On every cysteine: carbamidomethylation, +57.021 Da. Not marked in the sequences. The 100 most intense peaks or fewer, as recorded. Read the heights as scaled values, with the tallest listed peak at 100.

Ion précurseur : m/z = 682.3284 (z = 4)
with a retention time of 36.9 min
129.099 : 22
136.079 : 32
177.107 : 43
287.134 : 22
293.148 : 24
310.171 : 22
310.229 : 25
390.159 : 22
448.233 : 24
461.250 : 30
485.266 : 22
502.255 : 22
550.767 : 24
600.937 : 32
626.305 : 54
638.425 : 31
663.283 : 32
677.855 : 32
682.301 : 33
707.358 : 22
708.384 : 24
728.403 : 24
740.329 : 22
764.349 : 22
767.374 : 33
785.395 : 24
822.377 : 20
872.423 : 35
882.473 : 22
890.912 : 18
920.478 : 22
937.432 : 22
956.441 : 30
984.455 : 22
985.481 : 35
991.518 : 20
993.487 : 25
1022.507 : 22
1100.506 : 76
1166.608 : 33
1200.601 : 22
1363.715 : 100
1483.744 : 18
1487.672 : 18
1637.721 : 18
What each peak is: 129.099 y(1)-H2O, 293.148 y(2)-NH3, 310.171 y(2), 390.159 b(3), 550.767 y(8) 2+, 626.305 b(5), 707.358 y(5), 740.329 b(7), 764.349 b(14) 2+, 822.377 y(6), 937.432 y(7), 984.455 b(9), 985.481 y(16)-NH3 2+, 1022.507 y(17) 2+, 1100.506 y(8)
Peptide call: M(+15.99)ELVHGGPFPIGFEVYDDFIHYK
Posterior probability: 90%
PTMs: oxidation on M1
Chemical formula: C130H180N28O35S
Calculated mass: 2725.2887 Da
Precursor mass error: -1.5 ppm
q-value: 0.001
Organism: Opisthorchis viverrini
Order not fixed by the main ion series: M1-L3, V4-H5, P8-F9, P10-E14, F19-H21, Y22-K23

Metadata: The sample material stems from Opisthorchis viverrini. Recorded for this sample: material: 120k extracellular vesicles from adult worm excretory/secretory products; medium: RPMI 1640 with 1% glucose; extract: intravesicular cargo proteins (sonication release); fraction: gel slice 5. Cleavage enzyme: trypsin. Instrument | TripleTOF 6600.